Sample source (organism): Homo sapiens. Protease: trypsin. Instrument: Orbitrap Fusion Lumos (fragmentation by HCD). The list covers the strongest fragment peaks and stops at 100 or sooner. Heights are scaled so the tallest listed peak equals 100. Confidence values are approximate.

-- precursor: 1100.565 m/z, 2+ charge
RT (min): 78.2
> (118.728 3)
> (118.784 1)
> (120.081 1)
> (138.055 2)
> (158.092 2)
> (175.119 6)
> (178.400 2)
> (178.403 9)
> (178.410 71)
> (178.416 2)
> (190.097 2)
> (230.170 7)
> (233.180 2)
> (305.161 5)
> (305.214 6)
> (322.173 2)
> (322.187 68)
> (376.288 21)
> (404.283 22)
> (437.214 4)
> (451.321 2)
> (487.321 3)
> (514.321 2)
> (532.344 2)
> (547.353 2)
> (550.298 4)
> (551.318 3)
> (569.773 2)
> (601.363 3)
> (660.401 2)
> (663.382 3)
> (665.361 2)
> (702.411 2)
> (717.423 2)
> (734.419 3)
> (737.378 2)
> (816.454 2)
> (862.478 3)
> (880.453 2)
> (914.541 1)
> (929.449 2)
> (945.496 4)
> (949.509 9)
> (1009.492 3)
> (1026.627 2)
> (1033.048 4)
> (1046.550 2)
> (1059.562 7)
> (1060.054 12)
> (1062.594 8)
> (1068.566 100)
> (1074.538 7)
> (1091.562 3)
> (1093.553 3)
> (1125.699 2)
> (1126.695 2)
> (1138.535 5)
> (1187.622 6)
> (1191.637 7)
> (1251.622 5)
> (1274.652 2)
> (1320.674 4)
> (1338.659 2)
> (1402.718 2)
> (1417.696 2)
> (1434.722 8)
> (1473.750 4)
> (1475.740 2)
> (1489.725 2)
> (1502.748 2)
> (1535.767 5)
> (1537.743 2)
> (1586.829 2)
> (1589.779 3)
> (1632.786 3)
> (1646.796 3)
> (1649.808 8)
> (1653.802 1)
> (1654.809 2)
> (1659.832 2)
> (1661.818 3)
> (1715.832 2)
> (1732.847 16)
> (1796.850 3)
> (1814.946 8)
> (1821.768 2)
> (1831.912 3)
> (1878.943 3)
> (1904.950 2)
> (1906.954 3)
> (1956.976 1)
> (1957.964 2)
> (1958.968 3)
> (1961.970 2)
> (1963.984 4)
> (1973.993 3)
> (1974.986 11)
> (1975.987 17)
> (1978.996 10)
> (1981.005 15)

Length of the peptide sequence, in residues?
It contains 16 residues.

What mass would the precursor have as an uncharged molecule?
It is 2199.115 Da, since (m/z − 1.00728) × 2 gives that value.

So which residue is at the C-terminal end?
R (arginine).

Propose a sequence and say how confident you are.
(+304.21)-VM(+15.99)NTNEEISQAILDFR (confidence 0.99)

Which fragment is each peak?
mz,ion
120.081,imm. F
158.092,y1-NH3
175.119,y1
305.161,y2-NH3
305.214,tag ion
322.187,y2
376.288,a1
404.283,b1
437.214,y3
487.321,b2-CH4SO
550.298,y4
551.318,b2
601.363,b3-CH4SO
663.382,y5
665.361,b3
702.411,b4-CH4SO
734.419,y6
816.454,b5-CH4SO
862.478,y7
880.453,b5
945.496,b6-CH4SO
949.509,y8
1009.492,b6
1062.594,y9
1068.566,prec-CH4SO^2+
1074.538,b7-CH4SO
1091.562,prec-H2O^2+
1138.535,b7
1187.622,b8-CH4SO
1191.637,y10
1251.622,b8
1274.652,b9-CH4SO
1320.674,y11
1338.659,b9
1402.718,b10-CH4SO
1417.696,y12-NH3
1434.722,y12
1473.750,b11-CH4SO
1535.767,y13
1537.743,b11
1586.829,b12-CH4SO
1632.786,y14-NH3
1649.808,y14
1732.847,y15-CH4SO
1796.850,y15
1814.946,b14-CH4SO
1878.943,b14

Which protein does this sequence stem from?
Pirin (PIR, O00625), residues 257 to 272.

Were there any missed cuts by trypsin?
Count: 0.